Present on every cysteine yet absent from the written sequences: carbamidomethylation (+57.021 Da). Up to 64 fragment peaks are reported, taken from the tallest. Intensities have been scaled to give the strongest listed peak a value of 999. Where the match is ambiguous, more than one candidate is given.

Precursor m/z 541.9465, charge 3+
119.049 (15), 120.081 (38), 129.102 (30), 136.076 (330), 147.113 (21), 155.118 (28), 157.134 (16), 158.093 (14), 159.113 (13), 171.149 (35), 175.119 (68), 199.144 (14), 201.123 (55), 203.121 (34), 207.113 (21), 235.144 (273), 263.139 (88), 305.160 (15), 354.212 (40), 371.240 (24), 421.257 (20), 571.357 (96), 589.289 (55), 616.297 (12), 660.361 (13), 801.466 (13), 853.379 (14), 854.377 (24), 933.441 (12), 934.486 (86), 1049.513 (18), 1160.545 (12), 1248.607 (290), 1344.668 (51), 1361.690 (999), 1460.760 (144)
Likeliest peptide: YVLAQDRNNEVFR (confident)
Molecular formula: C71H110N22O22
Monoisotopic mass: 1622.8165 Da
Precursor error: +0.7 ppm
Share of listed intensity explained: 83%
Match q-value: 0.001
Protein: Vitellogenin (NEMVEDRAFT_v1g205229, A7S177)
Taxon: Nematostella vectensis
Measured neutral mass: 1622.818 Da
Specificity: one end was not made by the enzyme
Marked peaks:
ion	m/z
F immonium	120.08
Y immonium	136.08
y1-NH3	158.09
y1	175.12
a2	235.14
b2	263.14
y2-NH3	305.16
y3	421.26
y9++	589.29
y10-NH3++	616.30
y7	934.49
y8	1049.51
y9-NH3	1160.55
y10	1248.61
y11-NH3	1344.67
y11	1361.69
y12	1460.76

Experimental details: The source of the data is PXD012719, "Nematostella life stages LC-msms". The sample material stems from Nematostella vectensis. Enzyme used for proteolysis: trypsin. Which instrument? Q Exactive. The peak lists were processed by MaxQuant, which moves fragments of known charge to their 1+ m/z.